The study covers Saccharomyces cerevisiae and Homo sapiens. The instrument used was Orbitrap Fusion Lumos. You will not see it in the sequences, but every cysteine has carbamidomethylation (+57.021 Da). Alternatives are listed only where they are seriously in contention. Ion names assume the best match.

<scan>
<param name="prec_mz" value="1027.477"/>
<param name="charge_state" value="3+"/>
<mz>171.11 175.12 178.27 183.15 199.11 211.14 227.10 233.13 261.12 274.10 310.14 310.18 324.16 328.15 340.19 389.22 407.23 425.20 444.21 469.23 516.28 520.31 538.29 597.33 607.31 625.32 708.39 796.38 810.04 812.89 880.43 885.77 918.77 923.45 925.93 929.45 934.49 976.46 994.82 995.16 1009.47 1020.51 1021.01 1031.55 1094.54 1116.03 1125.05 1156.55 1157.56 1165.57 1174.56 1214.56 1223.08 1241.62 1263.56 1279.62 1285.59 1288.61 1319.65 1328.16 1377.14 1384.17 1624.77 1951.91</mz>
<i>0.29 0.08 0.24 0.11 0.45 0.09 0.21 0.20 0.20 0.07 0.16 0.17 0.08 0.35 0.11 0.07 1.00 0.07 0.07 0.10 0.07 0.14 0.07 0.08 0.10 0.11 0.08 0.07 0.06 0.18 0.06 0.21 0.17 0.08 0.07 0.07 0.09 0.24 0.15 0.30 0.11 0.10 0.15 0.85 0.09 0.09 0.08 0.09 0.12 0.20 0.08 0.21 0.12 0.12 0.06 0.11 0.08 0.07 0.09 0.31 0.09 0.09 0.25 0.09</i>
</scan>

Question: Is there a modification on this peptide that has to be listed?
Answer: Modified: yes (phosphorylation on S17).

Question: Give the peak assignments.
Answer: y2 +YK = 310.18; y3 +P = 407.23; y4 +L = 520.31; y6 +TS = 708.39; y8 +PE = 934.49; y9 +P = 1031.55; y9(2+) = 516.28; y23(2+) = 1377.14; b2 +TP = 199.11; b3 +E = 328.15; b4 +P = 425.20; b5 +L = 538.29; b7 +EE = 796.38; y3-H2O = 389.22; y18-H3PO4(2+) = 1020.51; y21-H3PO4(2+) = 1223.08; y21-NH3(2+) = 1263.56; y22-H3PO4(2+) = 1279.62; y23-H3PO4(2+) = 1328.16; b3-H2O = 310.14; b17-H3PO4 = 1951.91; b17-H3PO4(2+) = 976.46; b23-H3PO4(2+) = 1288.61; a2 = 171.11; precursor-H3PO4(3+) = 994.82; internal-PL-CO = 183.15; internal-PL = 211.14; internal-PE = 227.10; internal-PY-CO = 233.13; internal-PY = 261.12; internal-PEP = 324.16; internal-EPL = 340.19; internal-EPLE = 469.23; internal-PPETSL = 625.32; precursor-H3PO4(3+) M+1 = 995.16; y18-H3PO4(2+) M+1 = 1021.01

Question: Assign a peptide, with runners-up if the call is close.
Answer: {"TPEPLEEFPKREDQEGS(ph)PPETSLPYK": "near certain, 99%"}